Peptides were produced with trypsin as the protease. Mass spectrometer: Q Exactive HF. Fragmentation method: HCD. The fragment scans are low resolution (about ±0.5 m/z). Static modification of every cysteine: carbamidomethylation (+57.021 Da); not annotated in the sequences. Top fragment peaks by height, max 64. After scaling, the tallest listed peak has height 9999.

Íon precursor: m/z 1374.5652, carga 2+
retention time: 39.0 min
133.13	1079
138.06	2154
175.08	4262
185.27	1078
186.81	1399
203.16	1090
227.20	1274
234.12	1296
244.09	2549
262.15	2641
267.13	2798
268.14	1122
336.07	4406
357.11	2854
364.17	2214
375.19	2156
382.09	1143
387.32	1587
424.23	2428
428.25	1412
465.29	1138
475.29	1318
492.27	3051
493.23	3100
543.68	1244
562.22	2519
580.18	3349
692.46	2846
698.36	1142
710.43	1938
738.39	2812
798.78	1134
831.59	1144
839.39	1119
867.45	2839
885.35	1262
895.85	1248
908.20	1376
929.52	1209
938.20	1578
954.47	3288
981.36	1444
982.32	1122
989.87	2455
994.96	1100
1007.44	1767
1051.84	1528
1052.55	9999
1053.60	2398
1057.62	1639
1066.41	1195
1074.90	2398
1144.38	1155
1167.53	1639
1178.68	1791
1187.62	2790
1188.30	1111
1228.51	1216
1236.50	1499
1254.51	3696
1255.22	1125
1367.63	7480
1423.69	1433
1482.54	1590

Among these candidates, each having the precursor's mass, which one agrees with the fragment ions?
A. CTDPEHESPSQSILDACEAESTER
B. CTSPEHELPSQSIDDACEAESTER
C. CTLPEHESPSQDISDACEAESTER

The answer is C, CTLPEHESPSQDISDACEAESTER.

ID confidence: confident
Explained peaks:
| m/z | ion |
|---|---|
| 175.08 | y1 |
| 492.27 | y4 |
| 692.46 | y6 |
| 981.36 | y8 |
| 1052.55 | y9 |
| 1167.53 | y10 |
| 1254.51 | y11 |
| 1367.63 | y12 |
| 1482.54 | y13 |
| 1187.62 | y21(2+) |
| 262.15 | b2 |
| 375.19 | b3 |
| 738.39 | b6 |
| 867.45 | b7 |
| 954.47 | b8 |
| 387.32 | y3-H2O |
| 475.29 | y4-NH3 |
| 1236.50 | y11-H2O |
| 244.09 | b2-H2O |
| 133.13 | a1 |
| 234.12 | a2 |
| 710.43 | a6 |
| 839.39 | a7 |
| 982.32 | y8 isotope |
| 1053.60 | y9 isotope |